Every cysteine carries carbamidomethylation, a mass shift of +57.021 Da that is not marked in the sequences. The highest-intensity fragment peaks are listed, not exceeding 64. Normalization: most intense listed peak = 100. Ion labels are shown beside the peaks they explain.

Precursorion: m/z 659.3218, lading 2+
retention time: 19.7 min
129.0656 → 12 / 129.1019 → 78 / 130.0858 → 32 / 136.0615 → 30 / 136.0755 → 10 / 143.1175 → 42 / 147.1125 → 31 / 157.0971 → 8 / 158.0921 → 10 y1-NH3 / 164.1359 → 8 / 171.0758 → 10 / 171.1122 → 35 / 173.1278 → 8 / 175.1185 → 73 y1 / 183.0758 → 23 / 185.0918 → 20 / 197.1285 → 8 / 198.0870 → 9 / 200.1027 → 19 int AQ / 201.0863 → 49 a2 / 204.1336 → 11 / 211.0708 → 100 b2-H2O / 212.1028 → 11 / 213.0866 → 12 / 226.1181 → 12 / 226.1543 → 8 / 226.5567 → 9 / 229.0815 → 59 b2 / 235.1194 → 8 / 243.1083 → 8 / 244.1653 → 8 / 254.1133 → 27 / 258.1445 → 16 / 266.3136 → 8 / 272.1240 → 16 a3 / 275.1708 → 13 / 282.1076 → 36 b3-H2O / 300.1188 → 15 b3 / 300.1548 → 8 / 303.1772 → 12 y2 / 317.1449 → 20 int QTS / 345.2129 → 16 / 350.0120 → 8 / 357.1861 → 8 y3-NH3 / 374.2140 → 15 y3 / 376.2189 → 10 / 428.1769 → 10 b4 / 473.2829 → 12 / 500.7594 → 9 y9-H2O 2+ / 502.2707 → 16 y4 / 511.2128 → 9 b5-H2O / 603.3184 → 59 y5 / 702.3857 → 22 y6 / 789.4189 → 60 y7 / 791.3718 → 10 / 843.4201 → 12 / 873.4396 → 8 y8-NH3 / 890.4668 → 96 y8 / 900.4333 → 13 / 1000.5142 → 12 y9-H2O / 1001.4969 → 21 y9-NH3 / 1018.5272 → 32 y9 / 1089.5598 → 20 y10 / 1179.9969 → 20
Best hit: (+26)-DSAQTSVTQAQR [high]
Calculated monoisotopic mass: 1316.6321 Da
Protein: Nuclear mitotic apparatus protein 1 (NUMA1, Q14980)
Taxon: Homo sapiens
Stretches of unproven order: D1-S2

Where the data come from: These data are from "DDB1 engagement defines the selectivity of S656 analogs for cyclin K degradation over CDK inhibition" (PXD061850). Taxon: Homo sapiens. Sample conditions: strain: OCI-AML5; material: cells. Protease: trypsin. Instrument: Q Exactive HF (fragmentation by HCD).